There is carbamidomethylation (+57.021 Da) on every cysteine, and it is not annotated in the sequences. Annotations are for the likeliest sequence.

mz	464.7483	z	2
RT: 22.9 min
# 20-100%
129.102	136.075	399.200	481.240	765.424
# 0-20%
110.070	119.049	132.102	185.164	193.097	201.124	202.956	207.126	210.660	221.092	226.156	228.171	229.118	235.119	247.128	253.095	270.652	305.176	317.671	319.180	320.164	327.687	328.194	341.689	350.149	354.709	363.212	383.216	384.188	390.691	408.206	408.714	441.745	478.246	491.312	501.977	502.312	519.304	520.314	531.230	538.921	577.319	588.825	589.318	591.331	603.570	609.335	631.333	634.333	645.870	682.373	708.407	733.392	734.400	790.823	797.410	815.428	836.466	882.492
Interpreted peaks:
mz,ion
132.102,y1 +I
247.128,y2 +D
384.188,y3 +H
481.240,y4 +P
609.335,y5 +K
305.176,y5^2
708.407,y6 +V
354.709,y6^2
765.424,y7 +G
383.216,y7^2
221.092,b2 +YG
320.164,b3 +V
682.373,b6 +KPH
341.689,b6^2
399.200,b7^2 +D
229.118,y2-H2O
591.331,y5-H2O
390.691,b7-NH3^2
193.097,a2
226.156,KP internal
228.171,VK internal
235.119,PH internal
253.095,HD internal
363.212,KPH internal
110.070,immonium H
136.075,immonium Y
Proposed sequence: YGVKPHDI
Probability correct: 99%
Modifications: none | Molecular formula: C43H65N11O12 | Theoretical neutral mass: 927.4814 Da | Error: +0.7 ppm | Source protein: Calponin-1 (CNN1, P51911) | Location: 98-105 | Organism: Homo sapiens | Observed mass: 927.482 Da

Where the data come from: Species: Homo sapiens. The peptide ions were fragmented by HCD.